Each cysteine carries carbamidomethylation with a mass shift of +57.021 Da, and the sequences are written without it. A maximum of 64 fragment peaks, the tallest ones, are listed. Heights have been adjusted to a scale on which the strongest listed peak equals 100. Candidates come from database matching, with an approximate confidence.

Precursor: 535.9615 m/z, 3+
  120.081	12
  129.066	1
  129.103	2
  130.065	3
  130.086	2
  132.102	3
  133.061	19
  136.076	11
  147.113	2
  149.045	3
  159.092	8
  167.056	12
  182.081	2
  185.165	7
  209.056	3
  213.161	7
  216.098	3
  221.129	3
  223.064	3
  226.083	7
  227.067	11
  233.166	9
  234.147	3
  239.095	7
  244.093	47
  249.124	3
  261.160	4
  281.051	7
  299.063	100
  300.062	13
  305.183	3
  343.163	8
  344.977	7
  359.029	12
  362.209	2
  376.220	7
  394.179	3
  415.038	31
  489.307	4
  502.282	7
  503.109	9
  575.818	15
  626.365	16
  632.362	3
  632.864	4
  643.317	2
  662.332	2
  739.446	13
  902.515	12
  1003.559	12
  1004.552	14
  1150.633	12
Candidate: DQVLFTYLHLAASK
Conf.: 0.99
Molecular formula: C75H116N18O21; Calculated mass: 1604.8562 Da; Cleavages seen: 12 of 13; Observed mass: 1604.863 Da
Marked peaks: {"y1": 147.113, "y2": 234.147, "y3": 305.183, "y4": 376.220, "y5": 489.307, "y6": 626.365, "y7": 739.446, "y8": 902.515, "y9": 1003.559, "y9++": 502.282, "y10": 1150.633, "y10++": 575.818, "y11++": 632.362, "b2": 244.093, "b3": 343.163, "y1-H2O": 129.103, "y1-NH3": 130.086, "b2-H2O": 226.083, "b2-NH3": 227.067, "a2": 216.098, "int. VL-CO": 185.165, "int. VL": 213.161, "int. FT-CO": 221.129, "int. LF-CO": 233.166, "int. FT": 249.124, "int. LF": 261.160, "int. LFT": 362.209, "F immonium": 120.081, "Y immonium": 136.076, "y11++ M+1": 632.864}

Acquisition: Digestion enzyme: trypsin. Mass spectrometer: Q Exactive. Fragmentation method: HCD.